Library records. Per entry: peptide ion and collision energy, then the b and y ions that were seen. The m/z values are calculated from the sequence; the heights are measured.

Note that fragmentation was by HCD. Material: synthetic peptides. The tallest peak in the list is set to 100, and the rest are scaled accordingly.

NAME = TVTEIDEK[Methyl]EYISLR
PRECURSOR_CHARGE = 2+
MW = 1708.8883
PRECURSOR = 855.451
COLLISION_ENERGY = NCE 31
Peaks
175.119 [16%] [y1]
201.123 [26%] [b2]
302.171 [12%] [b3]
375.235 [7%] [y3]
431.214 [18%] [b4]
526.293 [27%] [y8^2]
583.806 [14%] [y9^2]
640.348 [27%] [y10^2]
651.382 [18%] [y5]
659.325 [5%] [b6]
704.870 [17%] [y11^2]
755.393 [100%] [y12^2]
780.425 [19%] [y6]
804.928 [11%] [y13^2]
922.536 [24%] [y7]
1051.578 [37%] [y8]
1059.520 [6%] [b9]
1166.605 [50%] [y9]
1222.584 [6%] [b10]
1279.689 [24%] [y10]
1408.732 [12%] [y11]
1509.780 [23%] [y12]
END

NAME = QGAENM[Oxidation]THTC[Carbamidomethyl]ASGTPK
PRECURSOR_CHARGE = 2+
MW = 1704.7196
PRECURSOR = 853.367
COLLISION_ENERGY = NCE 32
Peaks
147.113 [8%] [y1]
244.166 [100%] [y2]
257.124 [5%] [b3]
345.213 [5%] [y3]
386.167 [6%] [b4]
402.235 [6%] [y4]
489.267 [10%] [y5]
560.304 [6%] [y6]
603.766 [4%] [y11^2]
660.787 [8%] [y12^2]
720.334 [13%] [y7]
760.827 [5%] [y14^2]
789.338 [4%] [y15^2]
821.382 [45%] [y8]
958.441 [16%] [y9]
1059.489 [14%] [y10]
1206.524 [4%] [y11]
1449.610 [4%] [y13]
1462.569 [3%] [b14]
END

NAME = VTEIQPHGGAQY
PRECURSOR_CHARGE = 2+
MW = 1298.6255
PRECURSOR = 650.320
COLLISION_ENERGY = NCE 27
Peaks
182.081 [50%] [y1]
201.123 [28%] [b2]
310.140 [9%] [y2]
330.166 [27%] [b3]
443.250 [10%] [b4]
571.309 [12%] [b5]
632.279 [28%] [y6]
729.331 [100%] [y7]
857.390 [40%] [y8]
970.474 [48%] [y9]
990.500 [18%] [b10]
1099.517 [65%] [y10]
1200.564 [29%] [y11]
END